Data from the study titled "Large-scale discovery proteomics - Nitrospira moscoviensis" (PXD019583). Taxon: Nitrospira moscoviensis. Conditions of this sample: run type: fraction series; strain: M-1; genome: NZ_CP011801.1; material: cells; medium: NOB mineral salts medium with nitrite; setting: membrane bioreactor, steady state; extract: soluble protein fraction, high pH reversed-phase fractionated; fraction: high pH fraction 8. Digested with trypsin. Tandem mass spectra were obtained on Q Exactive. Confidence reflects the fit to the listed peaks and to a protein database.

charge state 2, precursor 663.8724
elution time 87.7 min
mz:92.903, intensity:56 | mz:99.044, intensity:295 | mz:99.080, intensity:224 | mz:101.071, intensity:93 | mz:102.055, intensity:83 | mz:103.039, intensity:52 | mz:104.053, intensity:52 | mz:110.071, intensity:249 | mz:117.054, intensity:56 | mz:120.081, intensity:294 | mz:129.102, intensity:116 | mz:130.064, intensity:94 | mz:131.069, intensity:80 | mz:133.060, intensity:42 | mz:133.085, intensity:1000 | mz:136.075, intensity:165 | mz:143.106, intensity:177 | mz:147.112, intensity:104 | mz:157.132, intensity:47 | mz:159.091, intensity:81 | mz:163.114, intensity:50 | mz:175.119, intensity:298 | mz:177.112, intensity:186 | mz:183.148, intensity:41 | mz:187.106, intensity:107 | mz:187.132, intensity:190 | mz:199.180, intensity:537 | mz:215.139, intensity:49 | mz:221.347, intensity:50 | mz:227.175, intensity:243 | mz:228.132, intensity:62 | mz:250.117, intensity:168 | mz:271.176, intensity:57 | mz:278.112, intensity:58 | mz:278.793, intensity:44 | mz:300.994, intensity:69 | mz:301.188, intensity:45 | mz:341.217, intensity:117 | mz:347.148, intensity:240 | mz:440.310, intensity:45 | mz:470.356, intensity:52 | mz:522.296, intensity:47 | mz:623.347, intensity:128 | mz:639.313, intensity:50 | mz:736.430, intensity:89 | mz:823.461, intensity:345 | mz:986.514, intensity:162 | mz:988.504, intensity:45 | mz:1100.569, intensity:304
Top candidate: LLNYSLTSFLR (very high)
Modifications: none | Molecular formula: C62H99N15O17 | Mass error: -3.1 ppm | Backbone bonds with an ion: 7 of 10 | From protein: DUF4365 domain-containing protein (NITMOv2_3731, A0A0K2GHL4) | Species: Nitrospira moscoviensis | Order not fixed by the main ion series: S8-L10
Peak identities: a2 199.180; y7 823.461; y9 1100.569; y1 175.119; imm(F) 120.081; b2 227.175; imm(Y) 136.075; y8 986.514; y5 623.347; b3 341.217; y6 736.430; y2-NH3 271.176; y4 522.296